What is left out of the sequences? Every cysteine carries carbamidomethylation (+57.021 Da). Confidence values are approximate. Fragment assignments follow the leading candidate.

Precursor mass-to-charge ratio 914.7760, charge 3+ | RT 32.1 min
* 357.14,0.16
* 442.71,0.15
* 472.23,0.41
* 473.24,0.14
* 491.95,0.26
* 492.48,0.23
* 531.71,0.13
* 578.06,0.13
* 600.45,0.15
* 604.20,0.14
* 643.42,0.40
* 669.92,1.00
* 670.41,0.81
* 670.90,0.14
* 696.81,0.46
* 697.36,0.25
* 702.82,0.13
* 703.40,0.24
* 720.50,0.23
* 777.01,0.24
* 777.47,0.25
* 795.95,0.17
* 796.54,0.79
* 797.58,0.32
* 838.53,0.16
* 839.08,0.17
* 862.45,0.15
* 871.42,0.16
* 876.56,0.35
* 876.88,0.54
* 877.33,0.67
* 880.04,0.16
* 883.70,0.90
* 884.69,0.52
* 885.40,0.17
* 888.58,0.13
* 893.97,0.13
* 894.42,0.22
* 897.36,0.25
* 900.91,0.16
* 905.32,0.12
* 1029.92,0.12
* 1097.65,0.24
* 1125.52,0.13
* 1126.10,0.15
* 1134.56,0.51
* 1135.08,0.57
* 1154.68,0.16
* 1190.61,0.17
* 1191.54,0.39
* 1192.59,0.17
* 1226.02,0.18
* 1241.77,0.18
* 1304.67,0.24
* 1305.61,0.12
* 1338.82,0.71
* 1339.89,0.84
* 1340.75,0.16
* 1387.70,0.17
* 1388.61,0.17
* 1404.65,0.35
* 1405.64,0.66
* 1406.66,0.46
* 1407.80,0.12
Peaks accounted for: y4 at 472.23; y4 13C at 473.24; y9^2 at 491.95; y11^2 at 578.06; y5 at 600.45; y13^2 at 669.92; b12^2 at 702.82; y14^2 at 720.50; y15^2 at 777.01; y7 at 796.54; y7 13C at 797.58; y23^3 at 838.53; y24^3 at 876.88; y8 at 883.70; y8 13C at 884.69; y10 at 1097.65; y11 at 1154.68; b10 at 1190.61; y12 at 1241.77; y13 at 1338.82; b12 at 1404.65
First choice: DNEEREQSSDLTPSGDVSPVKPLSR [almost certain]
Modified residues: none
Molecular formula: C112H184N34O46
Explained intensity: 40%
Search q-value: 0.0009
Protein: Microprocessor complex subunit DGCR8 (DGCR8, Q8WYQ5)
Species: Homo sapiens
Precursor neutral mass: 2741.306 Da

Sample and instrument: Taxonomy: Homo sapiens. Conditions of this sample: material: DGCR8 protein gel band; genotype: coilin knockdown; extract: in-gel tryptic digest. Peptides were produced with trypsin as the protease. For these measurements the instrument was Orbitrap Fusion and fragmentation was done by CID. Fragments were measured at unit resolution, so match them within 0.5 m/z.